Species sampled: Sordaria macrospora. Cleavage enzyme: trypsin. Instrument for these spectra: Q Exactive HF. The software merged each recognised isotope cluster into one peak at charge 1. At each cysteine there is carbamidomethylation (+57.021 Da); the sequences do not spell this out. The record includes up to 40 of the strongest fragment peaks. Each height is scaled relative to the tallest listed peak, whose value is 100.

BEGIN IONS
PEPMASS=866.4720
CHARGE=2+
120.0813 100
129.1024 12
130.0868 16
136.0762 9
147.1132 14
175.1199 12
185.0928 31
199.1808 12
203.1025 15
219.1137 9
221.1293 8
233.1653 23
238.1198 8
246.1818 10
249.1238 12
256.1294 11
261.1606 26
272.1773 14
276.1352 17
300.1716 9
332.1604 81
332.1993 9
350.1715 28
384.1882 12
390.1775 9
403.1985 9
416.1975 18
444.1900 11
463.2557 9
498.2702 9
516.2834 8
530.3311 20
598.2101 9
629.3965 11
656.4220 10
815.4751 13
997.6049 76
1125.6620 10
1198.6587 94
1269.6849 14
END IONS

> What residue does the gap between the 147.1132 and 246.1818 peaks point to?
Here the gap is 99.0686, a match for valine (V) with its residue mass of 99.0684.

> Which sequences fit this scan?
TTFLAPGTQWVGNIVK (firm, 99%)

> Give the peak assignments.
y1+ at 147.1132; y2+ at 246.1818; y5+ at 530.3311; y6+ at 629.3965; y7+ at 815.4751; y11+ at 1198.6587; y12+ at 1269.6849; b2+ at 203.1025; b3+ at 350.1715; b4+ at 463.2557; y1-H2O+ at 129.1024; y1-NH3+ at 130.0868; b2-H2O+ at 185.0928; b3-H2O+ at 332.1604; b5-H2O+ at 516.2834; int. TF-CO at 221.1293; int. FL-CO at 233.1653; int. PGT-H2O at 238.1198; int. TF at 249.1238; int. PGT at 256.1294; int. FL at 261.1606; int. FLA at 332.1993; int. PGTQ at 384.1882; imm. F at 120.0813